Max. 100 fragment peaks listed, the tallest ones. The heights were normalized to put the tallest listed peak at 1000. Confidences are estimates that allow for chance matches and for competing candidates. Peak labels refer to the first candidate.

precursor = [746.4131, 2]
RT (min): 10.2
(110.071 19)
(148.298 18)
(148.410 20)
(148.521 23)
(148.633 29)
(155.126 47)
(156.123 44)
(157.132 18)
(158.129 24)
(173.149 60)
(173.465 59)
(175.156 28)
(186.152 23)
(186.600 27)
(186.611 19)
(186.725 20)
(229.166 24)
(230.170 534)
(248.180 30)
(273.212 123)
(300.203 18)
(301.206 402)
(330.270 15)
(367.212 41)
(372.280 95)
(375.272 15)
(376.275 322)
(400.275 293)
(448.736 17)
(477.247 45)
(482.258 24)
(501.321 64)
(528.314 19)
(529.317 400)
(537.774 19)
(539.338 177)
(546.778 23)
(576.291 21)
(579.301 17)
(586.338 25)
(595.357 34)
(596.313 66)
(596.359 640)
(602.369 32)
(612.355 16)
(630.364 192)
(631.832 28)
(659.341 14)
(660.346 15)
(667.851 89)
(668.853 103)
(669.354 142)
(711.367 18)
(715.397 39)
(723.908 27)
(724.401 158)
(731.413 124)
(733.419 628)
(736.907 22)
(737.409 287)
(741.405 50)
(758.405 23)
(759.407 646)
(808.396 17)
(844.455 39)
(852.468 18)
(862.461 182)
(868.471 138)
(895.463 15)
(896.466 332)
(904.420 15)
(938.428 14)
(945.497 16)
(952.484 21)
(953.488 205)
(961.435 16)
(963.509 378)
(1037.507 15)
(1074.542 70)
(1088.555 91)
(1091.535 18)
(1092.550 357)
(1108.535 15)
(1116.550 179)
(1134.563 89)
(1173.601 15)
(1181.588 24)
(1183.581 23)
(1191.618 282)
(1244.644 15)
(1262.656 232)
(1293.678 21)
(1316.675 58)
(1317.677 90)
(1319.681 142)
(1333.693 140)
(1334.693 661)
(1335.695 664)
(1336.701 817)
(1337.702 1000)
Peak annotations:
376.28 → y1
539.34 → y2
596.36 → y3
733.42 → y4
367.21 → y4++
862.46 → y5
963.51 → y6
482.26 → y6++
1092.55 → y7
546.78 → y7++
1191.62 → y8
596.31 → y8++
301.21 → b1
400.28 → b2
529.32 → b3
630.36 → b4
759.41 → b5
896.47 → b6
448.74 → b6++
953.49 → b7
477.25 → b7++
1116.55 → b8
844.46 → y5-H2O
945.50 → y6-H2O
1074.54 → y7-H2O
537.77 → y7-H2O++
1173.60 → y8-H2O
612.36 → b4-H2O
273.21 → a1
372.28 → a2
501.32 → a3
602.37 → a4
731.41 → a5
868.47 → a6
1088.56 → a8
737.41 → precursor-H2O++
110.07 → Imm-H
230.17 → whole tag
Assignment: (tmt)-AVETEHGYK(tmt) [secure]
Chemical formula: C61[13C]8H108N14[15N]2O20; Theoretical neutral mass: 1490.8135 Da; Cleavages seen: 8 of 8; Protein's organism: Chaetomium thermophilum; Precursor neutral mass: 1490.812 Da; Order not fixed by the main ion series: none

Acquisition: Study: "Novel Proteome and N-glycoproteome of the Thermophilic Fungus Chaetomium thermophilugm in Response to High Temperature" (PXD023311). The biological material was derived from Thermochaetoides thermophila. The sample: strain: CGMCC 3.17990; material: mycelium; medium: CCM medium; time: 3 days growth; temperature: 30, 50 and 55 °C mixed in one TMT set; fraction: 9. The protein sample was treated with trypsin for digestion. Instrument and fragmentation method: Q Exactive Plus, HCD.